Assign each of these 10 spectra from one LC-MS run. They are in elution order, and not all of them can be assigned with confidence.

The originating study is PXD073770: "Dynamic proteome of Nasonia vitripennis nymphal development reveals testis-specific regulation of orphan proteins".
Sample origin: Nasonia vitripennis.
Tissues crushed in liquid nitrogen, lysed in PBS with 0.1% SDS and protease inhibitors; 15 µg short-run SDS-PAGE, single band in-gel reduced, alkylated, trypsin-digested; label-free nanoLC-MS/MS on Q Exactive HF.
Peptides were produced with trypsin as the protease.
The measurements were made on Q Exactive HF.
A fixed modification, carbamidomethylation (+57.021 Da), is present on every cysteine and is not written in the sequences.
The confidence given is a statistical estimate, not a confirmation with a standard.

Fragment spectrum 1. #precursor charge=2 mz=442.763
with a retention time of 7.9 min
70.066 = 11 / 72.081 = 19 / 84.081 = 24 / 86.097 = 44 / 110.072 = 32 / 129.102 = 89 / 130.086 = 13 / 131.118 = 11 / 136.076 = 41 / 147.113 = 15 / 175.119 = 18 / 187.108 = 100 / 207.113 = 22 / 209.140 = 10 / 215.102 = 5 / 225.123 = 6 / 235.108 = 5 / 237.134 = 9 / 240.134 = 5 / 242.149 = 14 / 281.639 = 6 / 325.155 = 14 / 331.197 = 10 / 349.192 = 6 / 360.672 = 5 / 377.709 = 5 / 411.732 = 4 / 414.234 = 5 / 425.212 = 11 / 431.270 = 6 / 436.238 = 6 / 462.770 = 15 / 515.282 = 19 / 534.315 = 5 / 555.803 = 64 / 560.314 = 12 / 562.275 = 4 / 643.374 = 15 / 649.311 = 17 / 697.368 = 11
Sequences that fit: {"LQKPSPSK": "80%"}
Precursor neutral mass: 883.511 Da
What each peak is: 129.102 is y1-H2O, 86.097 is imm. L/I, 84.081 is imm. K-NH3, 515.282 is y5, 643.374 is y6, 147.113 is y1, 242.149 is b2, 130.086 is y1-NH3, 70.066 is imm. P, 331.197 is y3, 225.123 is b2-NH3, 377.709 is y7-NH3++

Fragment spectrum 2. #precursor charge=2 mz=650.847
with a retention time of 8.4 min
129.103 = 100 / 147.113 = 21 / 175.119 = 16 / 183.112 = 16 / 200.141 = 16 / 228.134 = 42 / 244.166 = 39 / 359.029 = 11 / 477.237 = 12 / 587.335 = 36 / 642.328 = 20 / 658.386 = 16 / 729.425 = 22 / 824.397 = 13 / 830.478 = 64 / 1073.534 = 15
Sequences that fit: {"LNNETAATNKPK": "99%"}
Backbone bonds with an ion: 6 of 11
Protein: PWWP domain-containing protein (A0A7M7Q6D9)
Precursor neutral mass: 1299.679 Da
What each peak is: 129.103 is y1-H2O, 830.478 is y8, 228.134 is b2, 244.166 is y2, 729.425 is y7, 147.113 is y1, 642.328 is precursor-NH3++, 658.386 is y6, 200.141 is a2

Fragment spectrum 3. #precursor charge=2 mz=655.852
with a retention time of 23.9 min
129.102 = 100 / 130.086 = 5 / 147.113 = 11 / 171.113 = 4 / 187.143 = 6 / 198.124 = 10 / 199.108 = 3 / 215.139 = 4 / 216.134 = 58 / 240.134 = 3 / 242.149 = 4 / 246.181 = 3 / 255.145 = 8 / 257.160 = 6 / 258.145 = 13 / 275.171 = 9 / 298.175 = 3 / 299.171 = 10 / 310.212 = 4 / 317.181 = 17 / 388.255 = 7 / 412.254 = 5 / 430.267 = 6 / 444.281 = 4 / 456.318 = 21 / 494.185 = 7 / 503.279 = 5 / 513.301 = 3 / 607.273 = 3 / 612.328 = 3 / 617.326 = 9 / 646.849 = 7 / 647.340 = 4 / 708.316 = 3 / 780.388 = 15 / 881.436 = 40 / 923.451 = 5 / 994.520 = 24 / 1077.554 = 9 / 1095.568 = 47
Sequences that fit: {"SKTITYNDIQK": "99%"}
Backbone bonds with an ion: 9 of 10
Protein: Apolipophorins (100120378, A0A7M7G5E8)
Precursor neutral mass: 1309.689 Da
What each peak is: 129.102 is y1-H2O, 216.134 is b2, 1095.568 is y9, 881.436 is y7, 994.520 is y8, 317.181 is b3, 780.388 is y6, 258.145 is y2-NH3, 147.113 is y1, 299.171 is b3-H2O, 198.124 is b2-H2O, 617.326 is y5, 1077.554 is y9-H2O, 275.171 is y2, 494.185 is TYND internal, 388.255 is y3, 646.849 is precursor-H2O++, 187.143 is TI-CO internal, 430.267 is b4, 257.160 is y2-H2O, 130.086 is y1-NH3, 923.451 is b8, 503.279 is y4, 412.254 is b4-H2O, 444.281 is KTIT internal, 242.149 is IQ internal, 647.340 is precursor-NH3++, 215.139 is TI internal, 513.301 is b5-H2O, 199.108 is b2-NH3

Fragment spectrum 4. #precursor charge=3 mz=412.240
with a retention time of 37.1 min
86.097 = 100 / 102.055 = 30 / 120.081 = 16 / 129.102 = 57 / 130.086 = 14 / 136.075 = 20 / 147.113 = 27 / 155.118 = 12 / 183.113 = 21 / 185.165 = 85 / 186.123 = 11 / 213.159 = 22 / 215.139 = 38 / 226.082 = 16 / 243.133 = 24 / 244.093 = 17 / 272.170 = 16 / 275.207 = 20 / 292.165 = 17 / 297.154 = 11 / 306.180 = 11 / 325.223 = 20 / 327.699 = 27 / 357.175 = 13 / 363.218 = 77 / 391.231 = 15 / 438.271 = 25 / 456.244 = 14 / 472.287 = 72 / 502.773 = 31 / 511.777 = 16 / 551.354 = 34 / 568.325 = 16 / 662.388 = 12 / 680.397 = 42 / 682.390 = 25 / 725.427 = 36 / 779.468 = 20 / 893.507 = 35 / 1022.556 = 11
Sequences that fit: {"VLENVELYKK": "99%"}
Backbone bonds with an ion: 9 of 9
Protein: Eukaryotic translation initiation factor 3 subunit L (100114220, A0A7M7G384)
Precursor neutral mass: 1233.698 Da
What each peak is: 86.097 is imm. L/I, 185.165 is a2, 129.102 is y1-H2O, 680.397 is y5, 215.139 is LE-CO internal, 893.507 is y7, 551.354 is y4, 502.773 is y8-H2O++, 102.055 is imm. E, 147.113 is y1, 438.271 is y3, 243.133 is LE internal, 213.159 is b2, 275.207 is y2, 779.468 is y6, 136.075 is imm. Y, 292.165 is YK internal, 244.093 is EN internal, 226.082 is EN-H2O internal, 568.325 is y9++, 511.777 is y8++, 456.244 is b4, 130.086 is y1-NH3, 357.175 is LEN internal, 662.388 is y5-H2O, 1022.556 is y8

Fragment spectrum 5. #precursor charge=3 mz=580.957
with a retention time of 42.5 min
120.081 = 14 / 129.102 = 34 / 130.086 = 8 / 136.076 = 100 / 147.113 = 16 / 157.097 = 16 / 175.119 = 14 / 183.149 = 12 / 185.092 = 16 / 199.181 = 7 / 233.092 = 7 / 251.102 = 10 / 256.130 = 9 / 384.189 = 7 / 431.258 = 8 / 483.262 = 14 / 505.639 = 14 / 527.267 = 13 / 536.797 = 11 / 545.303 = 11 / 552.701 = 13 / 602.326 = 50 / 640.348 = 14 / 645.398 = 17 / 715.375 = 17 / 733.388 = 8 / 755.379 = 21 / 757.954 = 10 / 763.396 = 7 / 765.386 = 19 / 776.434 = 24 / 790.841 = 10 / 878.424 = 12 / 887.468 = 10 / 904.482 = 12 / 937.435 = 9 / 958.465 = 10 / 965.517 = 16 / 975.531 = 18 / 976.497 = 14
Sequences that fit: {"EGIKFSAAGDYGNANVK": "90%"}
Backbone bonds with an ion: 7 of 16
Protein: DNA sliding clamp PCNA (100121590, A0A7M7G5P3)
Precursor neutral mass: 1739.849 Da
What each peak is: 136.076 is imm. Y, 602.326 is y6, 129.102 is y1-H2O, 765.386 is y7, 715.375 is b7-H2O, 147.113 is y1, 120.081 is imm. F, 545.303 is y5, 958.465 is b10-H2O, 937.435 is y9, 733.388 is b7, 130.086 is y1-NH3, 431.258 is y4
Likely co-fragmented peptide: SPAQMGNTLLK (2+, m/z 580.31): 185.092 is b2, 256.130 is b3, 384.189 is b4, 776.434 is y7, 975.531 is y9

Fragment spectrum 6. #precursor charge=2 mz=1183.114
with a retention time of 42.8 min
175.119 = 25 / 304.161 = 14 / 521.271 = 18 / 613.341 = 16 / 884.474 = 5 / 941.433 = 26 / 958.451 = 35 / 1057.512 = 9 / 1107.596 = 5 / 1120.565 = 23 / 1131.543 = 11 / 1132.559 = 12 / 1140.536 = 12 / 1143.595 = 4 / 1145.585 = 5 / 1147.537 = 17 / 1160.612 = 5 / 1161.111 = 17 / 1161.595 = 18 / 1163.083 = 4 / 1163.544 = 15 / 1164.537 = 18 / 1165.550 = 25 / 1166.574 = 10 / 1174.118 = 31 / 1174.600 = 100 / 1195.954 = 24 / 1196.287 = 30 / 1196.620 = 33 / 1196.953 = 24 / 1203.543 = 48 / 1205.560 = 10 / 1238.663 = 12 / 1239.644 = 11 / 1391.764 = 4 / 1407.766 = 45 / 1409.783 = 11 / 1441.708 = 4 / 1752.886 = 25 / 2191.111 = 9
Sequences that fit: {"NALSARPITGQQAVPGAANMQNR": "60%"}
Precursor neutral mass: 2364.213 Da
What each peak is: 1174.600 is precursor-NH3++, 1407.766 is b14, 958.451 is y9, 1174.118 is precursor-H2O++, 941.433 is y9-NH3, 175.119 is y1, 1752.886 is y17, 613.341 is b6, 1057.512 is y10, 2191.111 is b22, 1441.708 is y14

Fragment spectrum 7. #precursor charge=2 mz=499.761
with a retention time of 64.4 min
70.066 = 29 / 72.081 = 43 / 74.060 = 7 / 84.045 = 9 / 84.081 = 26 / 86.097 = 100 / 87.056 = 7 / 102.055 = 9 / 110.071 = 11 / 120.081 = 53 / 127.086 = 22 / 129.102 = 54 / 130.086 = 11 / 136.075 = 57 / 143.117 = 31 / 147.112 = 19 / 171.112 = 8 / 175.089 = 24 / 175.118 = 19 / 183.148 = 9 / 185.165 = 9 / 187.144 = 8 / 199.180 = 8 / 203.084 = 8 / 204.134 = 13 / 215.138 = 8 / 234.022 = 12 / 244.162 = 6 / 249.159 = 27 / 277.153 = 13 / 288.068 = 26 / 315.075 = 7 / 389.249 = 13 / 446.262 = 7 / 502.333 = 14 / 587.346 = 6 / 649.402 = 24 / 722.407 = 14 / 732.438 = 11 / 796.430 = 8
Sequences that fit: {"AMM[Oxidation]FITLR": "99%"}
Backbone bonds with an ion: 5 of 7
Protein: Asparagine--tRNA ligase, cytoplasmic (100117945, A0A7M7Q0Y8)
Precursor neutral mass: 997.507 Da
What each peak is: 86.097 is imm. L/I, 120.081 is imm. F, 649.402 is y5, 175.089 is a2, 175.118 is y1, 502.333 is y4, 389.249 is y3, 732.438 is y6-CH4SO, 796.430 is y6, 203.084 is b2, 74.060 is imm. T

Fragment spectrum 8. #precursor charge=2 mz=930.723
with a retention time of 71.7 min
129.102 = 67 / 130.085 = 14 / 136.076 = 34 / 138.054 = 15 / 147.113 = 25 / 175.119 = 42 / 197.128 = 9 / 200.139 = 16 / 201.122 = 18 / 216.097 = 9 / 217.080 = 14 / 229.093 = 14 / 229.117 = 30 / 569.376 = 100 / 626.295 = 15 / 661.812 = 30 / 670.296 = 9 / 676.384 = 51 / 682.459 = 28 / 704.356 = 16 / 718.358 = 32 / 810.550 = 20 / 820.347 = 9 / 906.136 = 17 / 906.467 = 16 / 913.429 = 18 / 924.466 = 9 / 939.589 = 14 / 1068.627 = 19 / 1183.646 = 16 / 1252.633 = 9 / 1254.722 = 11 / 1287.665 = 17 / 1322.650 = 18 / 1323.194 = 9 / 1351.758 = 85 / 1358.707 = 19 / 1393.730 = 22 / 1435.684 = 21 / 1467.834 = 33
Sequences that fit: unidentified
Precursor neutral mass: 1859.431 Da

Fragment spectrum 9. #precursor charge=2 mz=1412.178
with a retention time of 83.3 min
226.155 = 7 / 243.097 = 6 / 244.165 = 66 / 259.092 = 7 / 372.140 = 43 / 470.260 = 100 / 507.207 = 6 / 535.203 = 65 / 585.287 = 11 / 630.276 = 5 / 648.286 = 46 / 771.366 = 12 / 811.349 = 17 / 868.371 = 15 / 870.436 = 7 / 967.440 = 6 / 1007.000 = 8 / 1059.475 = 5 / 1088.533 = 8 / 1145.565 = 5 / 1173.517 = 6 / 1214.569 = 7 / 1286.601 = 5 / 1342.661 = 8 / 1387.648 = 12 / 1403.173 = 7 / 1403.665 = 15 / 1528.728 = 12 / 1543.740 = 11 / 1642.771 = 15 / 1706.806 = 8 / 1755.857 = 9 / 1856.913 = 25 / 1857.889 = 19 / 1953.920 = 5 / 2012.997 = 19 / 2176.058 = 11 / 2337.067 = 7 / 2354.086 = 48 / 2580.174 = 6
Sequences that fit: {"[Acetyl]-AEEYLYGVTLNGEKNTEVWDPEPK": "99%"}
Backbone bonds with an ion: 17 of 23
Precursor neutral mass: 2822.341 Da
What each peak is: 470.260 is y4, 244.165 is y2, 535.203 is b4, 2354.086 is b20, 648.286 is b5, 372.140 is b3, 1856.913 is y16, 2012.997 is y18, 811.349 is b6, 1403.665 is precursor-NH3++, 868.371 is b7, 1642.771 is y14, 771.366 is y6, 1528.728 is y13, 585.287 is y5, 2176.058 is y19, 1755.857 is y15, 1007.000 is y18++, 1088.533 is y19++, 1342.661 is y11, 226.155 is y2-H2O, 1214.569 is y10, 870.436 is y7, 259.092 is EE internal, 1403.173 is precursor-H2O++, 2337.067 is b20-NH3, 2580.174 is b22, 243.097 is b2, 967.440 is b8, 507.207 is a4, 1953.920 is b17, 630.276 is b5-H2O

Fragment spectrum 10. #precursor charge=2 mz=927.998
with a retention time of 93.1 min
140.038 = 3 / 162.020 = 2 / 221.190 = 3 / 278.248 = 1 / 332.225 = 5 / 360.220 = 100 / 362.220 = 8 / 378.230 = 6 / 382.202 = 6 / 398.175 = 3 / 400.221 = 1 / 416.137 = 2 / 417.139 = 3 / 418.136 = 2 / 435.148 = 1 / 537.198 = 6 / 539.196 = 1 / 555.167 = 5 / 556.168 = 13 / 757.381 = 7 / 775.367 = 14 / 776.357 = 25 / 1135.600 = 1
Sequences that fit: no reliable match
Precursor neutral mass: 1853.981 Da